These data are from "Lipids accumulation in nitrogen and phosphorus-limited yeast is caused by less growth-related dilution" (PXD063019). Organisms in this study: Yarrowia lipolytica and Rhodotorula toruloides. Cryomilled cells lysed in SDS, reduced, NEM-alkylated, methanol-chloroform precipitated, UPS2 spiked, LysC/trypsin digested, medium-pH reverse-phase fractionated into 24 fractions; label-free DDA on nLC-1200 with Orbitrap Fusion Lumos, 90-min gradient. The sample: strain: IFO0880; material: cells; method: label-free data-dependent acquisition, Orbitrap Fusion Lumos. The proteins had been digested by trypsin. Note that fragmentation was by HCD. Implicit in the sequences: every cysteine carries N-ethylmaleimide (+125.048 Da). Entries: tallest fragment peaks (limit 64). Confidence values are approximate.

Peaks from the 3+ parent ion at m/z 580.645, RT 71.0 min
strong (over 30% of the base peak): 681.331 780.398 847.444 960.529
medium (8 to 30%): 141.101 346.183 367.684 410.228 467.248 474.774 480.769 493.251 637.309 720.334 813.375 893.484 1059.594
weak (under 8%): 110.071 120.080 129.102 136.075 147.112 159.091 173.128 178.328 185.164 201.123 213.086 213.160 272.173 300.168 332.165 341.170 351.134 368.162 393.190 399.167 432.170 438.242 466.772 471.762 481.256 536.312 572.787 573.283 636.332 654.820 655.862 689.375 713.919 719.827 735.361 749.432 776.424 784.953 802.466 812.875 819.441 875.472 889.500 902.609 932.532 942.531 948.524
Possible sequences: {"ASPHPFPILVTSFNGR": "almost certain"}
Modifications: none
Chemical formula: C81H122N22O21
Bond coverage: 8 of 15
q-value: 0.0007
Stretches of unproven order: A1-H4, P5-F6, T11-S12, N14-R16
What each peak is:
y3+: 346.183
y4+: 493.251
y6+: 681.331
y6++: 341.170
y7+: 780.398
y8+: 893.484
b4+: 393.190
b6+: 637.309
b7++: 367.684
b8+: 847.444
b9+: 960.529
b9++: 480.769
b10+: 1059.594
y6-H2O++: 332.165
y8-H2O+: 875.472
y8-H2O++: 438.242
b9-H2O++: 471.762
a9+: 932.532
int. VT-CO: 173.128
int. LV-CO: 185.164
int. VT: 201.123
int. LV: 213.160
int. PHPFPI: 689.375
H immonium: 110.071
F immonium: 120.080